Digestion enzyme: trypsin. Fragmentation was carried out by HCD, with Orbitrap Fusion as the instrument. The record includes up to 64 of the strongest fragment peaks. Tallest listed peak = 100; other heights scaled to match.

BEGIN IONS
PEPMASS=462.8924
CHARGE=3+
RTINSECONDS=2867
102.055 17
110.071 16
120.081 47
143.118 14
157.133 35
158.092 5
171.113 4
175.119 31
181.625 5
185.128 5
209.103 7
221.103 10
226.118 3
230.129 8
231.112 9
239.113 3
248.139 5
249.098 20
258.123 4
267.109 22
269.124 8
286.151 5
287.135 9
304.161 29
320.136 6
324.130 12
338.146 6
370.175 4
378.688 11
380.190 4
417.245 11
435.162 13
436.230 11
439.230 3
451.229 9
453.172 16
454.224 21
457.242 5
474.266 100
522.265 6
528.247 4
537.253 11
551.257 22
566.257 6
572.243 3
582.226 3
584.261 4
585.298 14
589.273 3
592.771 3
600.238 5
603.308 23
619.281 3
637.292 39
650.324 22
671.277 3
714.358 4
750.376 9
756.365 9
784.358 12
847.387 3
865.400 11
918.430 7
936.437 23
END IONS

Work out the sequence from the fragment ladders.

Given a precursor m/z of 462.8924 and a charge of 3+, the neutral mass equals 1385.655 Da.

y series read C-terminus first; origin at water plus a proton (19.018):
y1 175.119: +156.101 = R
y2 304.161: +129.042 = E
y3 417.245: +113.084 = L/I
y4 474.266: +57.021 = G
y5 603.308: +129.042 = E
y6 750.376: +147.068 = F
y7 865.400: +115.024 = D
y8 936.437: +71.037 = A
From: last y ion; to: whole peptide (MH+); difference: 450.23 = unidentified residues

b series from the N-terminal end, starting value H+ (1.007):
b2 185.128: +184.121 = a gap that may be A + L/I (this step gives no order)
b4 451.229: +266.101 = a gap that may be E + H (this step gives no order)
b5 522.265: +71.036 = A
b6 637.292: +115.027 = D
b7 784.358: +147.066 = F

What the steps support is <184.121><266.101>ADFEGLER; they leave the rest open. Any L could be I.

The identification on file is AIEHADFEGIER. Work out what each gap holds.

The gap of 184.121 is AI, calculated 184.121.
The gap of 266.101 is EH, calculated 266.102.
Its calculated mass is 1385.658 Da, and the precursor gives 1385.655.

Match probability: 99%
Peaks accounted for:
y1: 175.119
y2: 304.161
y3: 417.245
y4: 474.266
y5: 603.308
y6: 750.376
y7: 865.400
y8: 936.437
y9 2+: 537.253
b2: 185.128
b4: 451.229
b4 2+: 226.118
b5: 522.265
b6: 637.292
b7: 784.358
y1-NH3: 158.092
y2-H2O: 286.151
y2-NH3: 287.135
y4-NH3: 457.242
y5-H2O: 585.298
y7-H2O: 847.387
y8-H2O: 918.430
y9-H2O 2+: 528.247
y10-H2O 2+: 592.771
b6-H2O: 619.281
a2: 157.133
a7: 756.365
internal GI-CO: 143.118
internal GI: 171.113
internal HA: 209.103
internal EH-CO: 239.113
internal EH-H2O: 249.098
internal EH: 267.109
internal EHA-H2O: 320.136
internal HAD: 324.130
internal EHA: 338.146
internal IEH: 380.190
internal EHAD: 453.172
E immonium: 102.055
H immonium: 110.071
F immonium: 120.081